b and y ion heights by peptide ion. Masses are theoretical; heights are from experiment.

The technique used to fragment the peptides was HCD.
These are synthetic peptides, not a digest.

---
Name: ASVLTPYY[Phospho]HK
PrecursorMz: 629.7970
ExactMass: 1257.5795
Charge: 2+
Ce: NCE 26
masses: [147.113, 159.076, 258.145, 284.172, 371.229, 394.162, 444.686, 472.277, 501.228, 527.201, 550.762, 594.278, 690.265, 787.317, 888.365, 1001.449, 1100.518]
heights: [2, 3, 22, 3, 13, 7, 8, 13, 11, 3, 13, 7, 3, 100, 57, 21, 3]
annotation: ["y1", "b2", "b3", "y2", "b4", "y5++", "y6++", "b5", "y7++", "y3", "y8++", "y9++", "y4", "y5", "y6", "y7", "y8"]

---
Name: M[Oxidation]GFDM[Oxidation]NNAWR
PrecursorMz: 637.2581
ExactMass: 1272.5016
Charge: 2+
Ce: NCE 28
masses: [175.119, 205.064, 352.133, 361.198, 404.182, 432.235, 461.695, 467.159, 535.230, 546.278, 563.740, 614.195, 660.321, 807.357, 913.318, 922.384, 1069.452, 1126.474]
heights: [58, 58, 54, 61, 8, 38, 4, 20, 22, 28, 8, 4, 51, 49, 8, 100, 26, 28]
annotation: ["y1", "b2", "b3", "y2", "y6++", "y3", "y7++", "b4", "y8++", "y4", "y9++", "b5", "y5", "y6", "b8", "y7", "y8", "y9"]

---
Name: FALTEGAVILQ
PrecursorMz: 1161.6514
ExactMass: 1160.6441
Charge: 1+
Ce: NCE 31
masses: [147.076, 219.113, 260.160, 332.197, 373.245, 433.245, 562.287, 619.309, 690.346, 789.414, 902.498]
heights: [21, 23, 45, 16, 12, 18, 19, 20, 100, 93, 15]
annotation: ["y1", "b2", "y2", "b3", "y3", "b4", "b5", "b6", "b7", "b8", "b9"]

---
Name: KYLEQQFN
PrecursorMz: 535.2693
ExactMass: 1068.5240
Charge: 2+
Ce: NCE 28
masses: [133.061, 280.129, 292.166, 331.679, 395.708, 405.250, 408.188, 469.243, 534.292, 536.246, 662.351, 665.289, 790.409, 937.478]
heights: [100, 48, 9, 12, 8, 31, 8, 7, 28, 5, 31, 2, 84, 53]
annotation: ["y1", "y2", "b2", "b5++", "b6++", "b3", "y3", "b7++", "b4", "y4", "b5", "y5", "b6", "b7"]

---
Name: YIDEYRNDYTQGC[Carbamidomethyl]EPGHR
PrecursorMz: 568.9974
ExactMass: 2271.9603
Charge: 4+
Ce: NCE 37
masses: [156.593, 175.119, 233.630, 277.155, 312.178, 369.199, 378.166, 392.182, 406.677, 466.252, 521.224, 535.233, 595.295, 602.762, 660.275, 755.325, 795.347, 812.347, 876.879, 940.405, 941.400, 998.914, 1041.453, 1069.458, 1232.522]
heights: [1, 20, 16, 8, 6, 14, 1, 3, 2, 100, 5, 2, 14, 2, 2, 12, 9, 41, 2, 11, 7, 3, 5, 7, 1]
annotation: ["y2++", "y1", "y4++", "b2", "y2", "y3", "y6++", "b3", "y7++", "y4", "b4", "b8++", "y5", "y10++", "y11++", "y6", "y13++", "y7", "y14++", "y8", "y15++", "y16++", "y9", "b8", "b9"]